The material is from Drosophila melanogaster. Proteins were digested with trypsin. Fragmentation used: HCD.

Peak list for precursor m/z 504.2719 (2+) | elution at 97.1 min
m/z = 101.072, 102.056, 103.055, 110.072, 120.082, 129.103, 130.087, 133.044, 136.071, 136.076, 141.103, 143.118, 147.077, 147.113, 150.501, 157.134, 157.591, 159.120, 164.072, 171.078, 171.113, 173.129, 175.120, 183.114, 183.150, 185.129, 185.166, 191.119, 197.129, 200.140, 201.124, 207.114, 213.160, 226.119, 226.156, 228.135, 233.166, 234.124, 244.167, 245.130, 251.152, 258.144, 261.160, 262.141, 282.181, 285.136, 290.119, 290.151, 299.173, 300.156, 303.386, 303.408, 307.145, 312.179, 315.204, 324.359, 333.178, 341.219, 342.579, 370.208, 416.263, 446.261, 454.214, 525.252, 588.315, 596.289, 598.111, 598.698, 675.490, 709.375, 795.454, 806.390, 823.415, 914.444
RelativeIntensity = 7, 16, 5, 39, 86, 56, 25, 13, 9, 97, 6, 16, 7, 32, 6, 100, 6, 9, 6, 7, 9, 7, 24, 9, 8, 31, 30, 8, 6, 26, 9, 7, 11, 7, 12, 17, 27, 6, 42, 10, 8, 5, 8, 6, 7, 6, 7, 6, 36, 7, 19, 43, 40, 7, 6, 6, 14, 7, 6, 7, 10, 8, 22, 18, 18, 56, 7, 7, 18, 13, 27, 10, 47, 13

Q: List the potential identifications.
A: {"AINIAAFC[Carbamidomethyl]K": 0.99}

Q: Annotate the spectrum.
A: a2 157.13 | Imm-F 120.08 | y1-H2O 129.10 | y5 596.29 | y7 823.42 | y2 307.15 | b3 299.17 | y1 147.11 | b2 185.13 | y1-NH3 130.09 | y3 454.21 | y4 525.25 | Imm-C(cam) 133.04 | y6 709.38 | y7-NH3 806.39 | internal-INI 341.22 | internal-NIAA 370.21 | y2-NH3 290.12 | internal-AAF 290.15

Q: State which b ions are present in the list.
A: b2 and b3.